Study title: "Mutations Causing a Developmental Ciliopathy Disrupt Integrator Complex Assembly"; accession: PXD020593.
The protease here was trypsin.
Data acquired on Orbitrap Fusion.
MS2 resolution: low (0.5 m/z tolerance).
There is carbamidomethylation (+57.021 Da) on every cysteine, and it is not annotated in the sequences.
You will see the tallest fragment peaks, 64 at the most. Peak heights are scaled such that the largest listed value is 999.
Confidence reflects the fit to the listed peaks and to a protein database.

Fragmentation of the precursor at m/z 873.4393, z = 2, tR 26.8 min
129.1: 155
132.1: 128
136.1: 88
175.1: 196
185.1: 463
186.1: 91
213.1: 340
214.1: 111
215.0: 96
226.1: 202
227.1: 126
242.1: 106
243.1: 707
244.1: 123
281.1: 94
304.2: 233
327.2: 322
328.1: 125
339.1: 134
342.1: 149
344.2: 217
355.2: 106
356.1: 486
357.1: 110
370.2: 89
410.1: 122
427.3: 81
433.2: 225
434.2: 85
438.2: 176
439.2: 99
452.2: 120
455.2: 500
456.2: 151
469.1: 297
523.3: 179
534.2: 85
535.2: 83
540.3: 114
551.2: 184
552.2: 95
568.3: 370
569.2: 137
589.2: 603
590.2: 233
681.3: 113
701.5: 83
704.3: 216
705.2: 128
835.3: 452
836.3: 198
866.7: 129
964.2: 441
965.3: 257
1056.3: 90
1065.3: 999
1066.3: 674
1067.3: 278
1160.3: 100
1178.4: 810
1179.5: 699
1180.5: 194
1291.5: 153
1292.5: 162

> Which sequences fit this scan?
1. IVNQLLTEMDGVEER 99%

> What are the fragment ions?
{"y9": 1065.3, "y10": 1178.4, "y10 M+1": 1179.5, "y9 M+1": 1066.3, "y5": 589.2, "b4": 455.2, "a2": 185.1, "y7": 835.3, "y8": 964.2, "b5": 568.3, "b2": 213.1, "b3": 327.2, "y8 M+1": 965.3, "y2": 304.2, "y5 M+1": 590.2, "y3": 433.2, "y6": 704.3, "y7 M+1": 836.3, "y1": 175.1, "b5-NH3": 551.2, "b4-NH3": 438.2, "y11": 1291.5, "b4 M+1": 456.2, "b5 M+1": 569.2, "y6 M+1": 705.2, "a5": 540.3, "b6": 681.3, "y3 M+1": 434.2, "a4": 427.3}

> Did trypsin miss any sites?
None.

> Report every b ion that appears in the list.
b2, b3, b4, b5 and b6.

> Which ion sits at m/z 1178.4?
Peak m/z 1178.4 -> y10: the last 10 residues (LTEMDGVEER), charge 1+.

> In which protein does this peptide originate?
Smallminded, isoform A (smid, Q9VS62, Drosophila melanogaster), residues 784 to 798.